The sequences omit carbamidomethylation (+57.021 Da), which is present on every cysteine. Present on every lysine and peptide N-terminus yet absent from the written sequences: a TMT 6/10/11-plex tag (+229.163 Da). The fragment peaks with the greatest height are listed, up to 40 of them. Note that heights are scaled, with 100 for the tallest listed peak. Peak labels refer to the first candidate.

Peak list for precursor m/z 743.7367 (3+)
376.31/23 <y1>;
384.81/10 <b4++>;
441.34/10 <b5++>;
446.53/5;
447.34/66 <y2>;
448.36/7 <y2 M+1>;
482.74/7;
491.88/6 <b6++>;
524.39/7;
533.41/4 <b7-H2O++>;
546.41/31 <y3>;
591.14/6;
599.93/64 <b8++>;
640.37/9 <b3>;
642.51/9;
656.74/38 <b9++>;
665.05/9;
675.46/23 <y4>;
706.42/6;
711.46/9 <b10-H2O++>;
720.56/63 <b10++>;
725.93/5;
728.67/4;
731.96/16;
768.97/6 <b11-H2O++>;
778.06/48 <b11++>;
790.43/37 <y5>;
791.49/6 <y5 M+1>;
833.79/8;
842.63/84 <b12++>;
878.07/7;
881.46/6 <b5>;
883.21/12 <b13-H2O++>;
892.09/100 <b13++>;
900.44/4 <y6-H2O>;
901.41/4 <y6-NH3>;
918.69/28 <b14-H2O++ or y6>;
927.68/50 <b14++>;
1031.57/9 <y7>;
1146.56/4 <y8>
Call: CIHQLTTDLQDEVAK - 99%
Monoisotopic mass: 2228.1877 Da
Mass error: +0.3 ppm
Matched intensity: 89%
Bonds covered: 12 of 14
Organism: Saccharomyces cerevisiae
Order taken from the database: C1-H3

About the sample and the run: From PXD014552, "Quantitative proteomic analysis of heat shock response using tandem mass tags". Sample species: Saccharomyces cerevisiae. Yeast proteome changes during the heat shock response were quantified with TMT 2-plex labelling to assess the precision of peptide-level quantitation using multinotch MS3. Each labelled mix combines two conditions, was fractionated by basic-pH reversed-phase chromatography, and was analysed as a series of fractions; three such experiments were run. Fragment m/z values are accurate only to about 0.5.